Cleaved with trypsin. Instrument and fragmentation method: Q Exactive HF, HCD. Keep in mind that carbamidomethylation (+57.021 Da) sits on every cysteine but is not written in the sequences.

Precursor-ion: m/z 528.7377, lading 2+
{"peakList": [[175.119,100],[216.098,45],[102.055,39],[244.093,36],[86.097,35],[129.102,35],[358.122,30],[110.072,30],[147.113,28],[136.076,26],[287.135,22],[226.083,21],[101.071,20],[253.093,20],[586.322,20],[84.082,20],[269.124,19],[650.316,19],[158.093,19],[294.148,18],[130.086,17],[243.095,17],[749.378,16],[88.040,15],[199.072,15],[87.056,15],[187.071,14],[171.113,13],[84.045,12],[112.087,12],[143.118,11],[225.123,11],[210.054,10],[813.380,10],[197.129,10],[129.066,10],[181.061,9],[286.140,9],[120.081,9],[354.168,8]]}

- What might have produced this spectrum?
  NEYGAEVM(ox)K - 0.99

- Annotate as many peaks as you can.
  imm(E-H2O) 84.045
imm(K-NH3) 84.082
a1 87.056
imm(E) 102.055
y1-H2O 129.102
y1-NH3 130.086
imm(Y) 136.076
y1 147.113
a2 216.098
b2-H2O 226.083
b2 244.093
y2 294.148
y6-CH4SO 586.322
y6 650.316
y7-CH4SO 749.378
y7 813.380

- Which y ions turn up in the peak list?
  y1, y2, y6 and y7.

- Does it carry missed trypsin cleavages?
  Count: 0.